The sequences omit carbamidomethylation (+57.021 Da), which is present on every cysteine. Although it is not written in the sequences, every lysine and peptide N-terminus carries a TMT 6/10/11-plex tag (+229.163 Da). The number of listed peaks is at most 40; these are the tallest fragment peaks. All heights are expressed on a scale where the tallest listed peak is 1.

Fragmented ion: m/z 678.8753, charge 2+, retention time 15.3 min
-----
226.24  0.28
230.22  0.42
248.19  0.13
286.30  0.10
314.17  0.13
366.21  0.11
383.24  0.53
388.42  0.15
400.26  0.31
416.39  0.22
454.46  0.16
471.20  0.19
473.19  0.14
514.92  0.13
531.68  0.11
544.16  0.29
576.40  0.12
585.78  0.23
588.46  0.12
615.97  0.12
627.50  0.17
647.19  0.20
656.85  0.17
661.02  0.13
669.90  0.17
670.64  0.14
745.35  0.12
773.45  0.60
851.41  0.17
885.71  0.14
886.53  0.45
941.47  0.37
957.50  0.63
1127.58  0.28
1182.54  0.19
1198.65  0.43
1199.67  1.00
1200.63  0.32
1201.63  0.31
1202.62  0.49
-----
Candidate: GEGATQLAPQR (confidence 0.99)
Share of listed intensity explained: 35%
Bond coverage: 7 of 10
Neutral mass: 1355.736 Da
Residues whose order the peaks leave open: G1-E2, T5-Q6, P9-Q10
What each peak is: 957.50 (b8), 773.45 (b6), 886.53 (b7), 941.47 (y9), 400.26 (y3), 544.16 (b4), 416.39 (b2), 471.20 (y4), 1182.54 (b10), 669.90 (p-H2O++), 473.19 (b3), 745.35 (a6)

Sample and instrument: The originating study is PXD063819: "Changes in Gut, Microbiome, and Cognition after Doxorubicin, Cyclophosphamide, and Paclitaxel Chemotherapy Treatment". The sample derives from Mus musculus. Proteins were digested with trypsin. Data acquired on Orbitrap Eclipse. Expect fragment mass errors of up to 0.5 m/z.